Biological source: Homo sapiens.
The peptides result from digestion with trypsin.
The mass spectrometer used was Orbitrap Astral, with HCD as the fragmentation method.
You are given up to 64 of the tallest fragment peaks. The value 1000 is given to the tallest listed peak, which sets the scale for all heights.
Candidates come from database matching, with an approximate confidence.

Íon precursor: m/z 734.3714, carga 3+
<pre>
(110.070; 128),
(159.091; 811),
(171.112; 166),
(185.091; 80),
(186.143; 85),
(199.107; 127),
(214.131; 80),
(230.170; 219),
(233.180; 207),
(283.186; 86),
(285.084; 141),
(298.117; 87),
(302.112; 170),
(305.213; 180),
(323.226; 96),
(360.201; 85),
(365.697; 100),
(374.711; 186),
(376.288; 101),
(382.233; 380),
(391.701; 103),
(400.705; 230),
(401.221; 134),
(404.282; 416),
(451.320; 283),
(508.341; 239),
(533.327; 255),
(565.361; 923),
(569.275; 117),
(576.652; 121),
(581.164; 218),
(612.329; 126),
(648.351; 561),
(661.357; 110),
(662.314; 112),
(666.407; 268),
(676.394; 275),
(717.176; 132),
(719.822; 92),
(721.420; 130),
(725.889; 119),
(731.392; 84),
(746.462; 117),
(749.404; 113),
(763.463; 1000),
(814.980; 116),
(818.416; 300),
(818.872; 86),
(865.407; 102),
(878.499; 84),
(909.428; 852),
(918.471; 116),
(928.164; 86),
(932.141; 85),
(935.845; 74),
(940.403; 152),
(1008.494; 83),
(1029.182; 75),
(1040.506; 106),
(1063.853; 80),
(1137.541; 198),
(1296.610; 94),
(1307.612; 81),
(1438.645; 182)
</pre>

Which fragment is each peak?
y1: 451.320
y2: 508.341
y3: 565.361
y3++: 283.186
y4: 666.407
y5: 763.463
y5++: 382.233
y6: 878.499
b1: 404.282
b2: 533.327
b3: 648.351
b4: 749.404
b5: 909.428
b6: 1008.494
b7: 1137.541
b9: 1438.645
b4-H2O: 731.392
a1: 376.288
PT-CO internal: 171.112
PT internal: 199.107
WD internal: 302.112
Imm-W: 159.091
tag ion: 305.213

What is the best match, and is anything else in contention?
  [+304.2071]-VEDTC[+57.0215]VEWDPTGGK[+304.2071] | 0.99

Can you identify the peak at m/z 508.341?
That's y2 at m/z 508.341, in other words the last 2 residues (GK), charge 1+.

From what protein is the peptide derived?
FSD1-like protein (FSD1L, Q9BXM9), residues 315 to 328.

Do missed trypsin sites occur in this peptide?
It has none.

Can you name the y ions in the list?
y1, y2, y3, y4, y5 and y6.